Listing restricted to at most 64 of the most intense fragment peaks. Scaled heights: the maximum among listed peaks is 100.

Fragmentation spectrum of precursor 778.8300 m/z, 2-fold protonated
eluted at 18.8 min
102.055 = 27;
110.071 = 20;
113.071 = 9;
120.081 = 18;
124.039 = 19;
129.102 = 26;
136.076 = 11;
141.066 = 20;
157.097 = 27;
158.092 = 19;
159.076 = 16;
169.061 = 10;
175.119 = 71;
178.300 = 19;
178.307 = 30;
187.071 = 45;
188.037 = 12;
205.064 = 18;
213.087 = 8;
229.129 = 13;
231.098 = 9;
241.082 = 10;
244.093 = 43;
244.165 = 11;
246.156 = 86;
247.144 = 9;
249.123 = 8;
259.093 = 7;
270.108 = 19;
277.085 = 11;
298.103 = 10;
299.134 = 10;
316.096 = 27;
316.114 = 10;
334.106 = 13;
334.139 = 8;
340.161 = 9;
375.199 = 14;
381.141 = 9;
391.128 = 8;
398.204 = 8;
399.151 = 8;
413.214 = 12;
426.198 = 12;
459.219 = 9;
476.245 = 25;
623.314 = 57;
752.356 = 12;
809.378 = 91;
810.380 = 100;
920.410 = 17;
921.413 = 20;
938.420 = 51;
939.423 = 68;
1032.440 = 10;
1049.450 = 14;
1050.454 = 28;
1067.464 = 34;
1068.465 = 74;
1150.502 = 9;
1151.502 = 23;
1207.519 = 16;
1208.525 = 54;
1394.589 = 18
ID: VGEGM(ox)EEGEFTEAR (prob. 99%)
Calculated mass: 1555.6461 Da
Mass error: -0.4 ppm
Bonds covered: 10 of 13
Specificity: one end was not made by the enzyme
Ions assigned:
- E immonium, 102.055
- F immonium, 120.081
- a2, 129.102
- b2, 157.097
- y1-NH3, 158.092
- y1, 175.119
- y2-NH3, 229.129
- int(GEG), 244.093
- y2, 246.156
- int(EEG-H2O), 298.103
- int(EGM(ox)-H2O), 316.096
- int(EEG), 316.114
- int(EGM(ox)), 334.106
- int(GEF), 334.139
- y3, 375.199
- int(GEGM(ox)), 391.128
- b5-CH4SO, 426.198
- y4-NH3, 459.219
- y4, 476.245
- y5, 623.314
- y6, 752.356
- y7, 809.378
- y8-H2O, 920.410
- y8-H2O isotope, 921.413
- y8, 938.420
- y9-H2O, 1049.450
- y9, 1067.464
- y10-CH4SO, 1150.502
- y11-CH4SO, 1207.519

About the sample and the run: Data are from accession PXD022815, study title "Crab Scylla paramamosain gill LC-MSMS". Sample source (organism): Scylla paramamosain. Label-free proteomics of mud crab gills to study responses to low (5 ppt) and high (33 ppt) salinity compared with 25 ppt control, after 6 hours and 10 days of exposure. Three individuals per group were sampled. The digestion used trypsin. Instrument = Orbitrap Fusion Lumos; fragmentation = HCD.